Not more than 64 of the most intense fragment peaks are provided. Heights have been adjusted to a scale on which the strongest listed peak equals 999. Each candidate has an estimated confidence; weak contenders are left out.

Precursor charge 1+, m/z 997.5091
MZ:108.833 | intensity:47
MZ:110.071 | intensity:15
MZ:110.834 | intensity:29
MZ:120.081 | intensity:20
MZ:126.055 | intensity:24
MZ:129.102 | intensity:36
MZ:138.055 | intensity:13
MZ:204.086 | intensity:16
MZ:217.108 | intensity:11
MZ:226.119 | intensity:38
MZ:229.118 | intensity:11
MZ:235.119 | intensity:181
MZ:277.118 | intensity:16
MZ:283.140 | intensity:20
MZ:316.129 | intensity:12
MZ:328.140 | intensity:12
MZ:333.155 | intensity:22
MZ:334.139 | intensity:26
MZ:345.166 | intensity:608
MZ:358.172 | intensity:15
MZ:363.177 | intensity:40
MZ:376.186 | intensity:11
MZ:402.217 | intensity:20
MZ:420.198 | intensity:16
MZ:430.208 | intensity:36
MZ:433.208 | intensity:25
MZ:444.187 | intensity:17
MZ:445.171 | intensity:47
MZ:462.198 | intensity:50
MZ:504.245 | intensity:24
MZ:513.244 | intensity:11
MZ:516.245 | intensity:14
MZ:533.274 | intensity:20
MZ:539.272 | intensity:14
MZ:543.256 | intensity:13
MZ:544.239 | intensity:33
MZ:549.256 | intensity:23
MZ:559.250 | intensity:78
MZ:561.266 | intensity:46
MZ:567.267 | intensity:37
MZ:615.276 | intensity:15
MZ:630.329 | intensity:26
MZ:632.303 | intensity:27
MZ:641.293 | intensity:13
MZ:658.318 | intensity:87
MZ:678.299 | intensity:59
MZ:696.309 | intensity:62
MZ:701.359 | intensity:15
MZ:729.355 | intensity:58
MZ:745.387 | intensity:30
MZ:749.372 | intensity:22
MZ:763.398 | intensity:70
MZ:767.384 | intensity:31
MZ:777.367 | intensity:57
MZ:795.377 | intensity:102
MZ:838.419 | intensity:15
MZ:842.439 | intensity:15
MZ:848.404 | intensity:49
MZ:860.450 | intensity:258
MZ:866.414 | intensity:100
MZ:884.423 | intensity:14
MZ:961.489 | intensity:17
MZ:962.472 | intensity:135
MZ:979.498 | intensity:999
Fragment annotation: 763.398 y7 | 860.450 y8 +P | 235.119 b2 +HP | 363.177 b3 +Q | 420.198 b4 +G | 567.267 b5 +F | 696.309 b6 +E | 795.377 b7 +V | 866.414 b8 +A | 745.387 y7-H2O | 842.439 y8-H2O | 549.256 b5-H2O | 678.299 b6-H2O | 777.367 b7-H2O | 848.404 b8-H2O | 539.272 a5 | 767.384 a7 | 838.419 a8 | 979.498 parent-H2O | 226.119 internal PQ | 229.118 internal EV | 277.118 internal FE | 283.140 internal PQG | 316.129 internal GFE-H2O | 333.155 internal QGF | 334.139 internal GFE | 376.186 internal FEV | 430.208 internal PQGF | 433.208 internal GFEV | 462.198 internal QGFE | 559.250 internal PQGFE | 658.318 internal PQGFEV | 110.071 imm(H) | 120.081 imm(F)
Interpretation: HPQGFEVAL
Chance of being right: 0.99
Chemical formula: C46H68N12O13
Monoisotopic mass: 996.5029 Da
Precursor mass error: -1.1 ppm
Bonds covered: 8 of 8
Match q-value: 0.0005
Species: Homo sapiens

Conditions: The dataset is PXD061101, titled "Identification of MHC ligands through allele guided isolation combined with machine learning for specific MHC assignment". Species sampled: Homo sapiens. Recorded for this sample: strain: LP-1; material: cell line MHC class I immunopeptides; extract: 35% acetonitrile C18 elution. A protease was not used on the sample before the peptides were measured. Instrument and fragmentation method: Q Exactive, HCD.